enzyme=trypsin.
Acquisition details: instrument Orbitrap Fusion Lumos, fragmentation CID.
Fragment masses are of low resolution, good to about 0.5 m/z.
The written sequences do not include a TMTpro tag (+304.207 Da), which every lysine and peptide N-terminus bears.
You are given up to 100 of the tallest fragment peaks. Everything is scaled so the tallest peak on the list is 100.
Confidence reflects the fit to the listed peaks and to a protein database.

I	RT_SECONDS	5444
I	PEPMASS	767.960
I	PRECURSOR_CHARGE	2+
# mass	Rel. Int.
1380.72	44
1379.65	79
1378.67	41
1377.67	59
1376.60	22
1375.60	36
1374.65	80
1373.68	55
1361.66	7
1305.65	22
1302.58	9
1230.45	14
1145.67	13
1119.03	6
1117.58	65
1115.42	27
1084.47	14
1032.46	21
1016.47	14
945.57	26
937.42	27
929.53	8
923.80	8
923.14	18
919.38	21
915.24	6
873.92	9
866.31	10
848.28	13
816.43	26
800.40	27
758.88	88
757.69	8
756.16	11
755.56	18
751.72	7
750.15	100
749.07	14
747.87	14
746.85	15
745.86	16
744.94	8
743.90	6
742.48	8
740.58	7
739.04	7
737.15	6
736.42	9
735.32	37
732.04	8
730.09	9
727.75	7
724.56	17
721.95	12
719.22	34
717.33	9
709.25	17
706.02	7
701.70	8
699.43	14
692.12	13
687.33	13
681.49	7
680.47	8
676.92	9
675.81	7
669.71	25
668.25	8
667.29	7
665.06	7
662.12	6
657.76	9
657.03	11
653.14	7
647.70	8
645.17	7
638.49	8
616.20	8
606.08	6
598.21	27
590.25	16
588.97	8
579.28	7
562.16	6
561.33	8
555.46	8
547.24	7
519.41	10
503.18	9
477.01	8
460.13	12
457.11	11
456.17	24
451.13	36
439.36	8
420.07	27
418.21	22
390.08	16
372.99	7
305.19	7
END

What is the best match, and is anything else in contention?
LTSEIALLQSR - near certain, 99%

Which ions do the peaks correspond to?
- 372.99: y3-NH3+
- 390.08: y3+
- 418.21: b1+
- 503.18: y4+
- 519.41: b2+
- 616.20: y5+
- 687.33: y6+
- 717.33: b4-H2O+
- 735.32: b4+
- 736.42: b4+ 13C
- 758.88: prec-H2O++
- 800.40: y7+
- 848.28: b5+
- 919.38: b6+
- 929.53: y8+
- 1016.47: y9+
- 1032.46: b7+
- 1117.58: y10+
- 1145.67: b8+

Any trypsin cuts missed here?
Zero.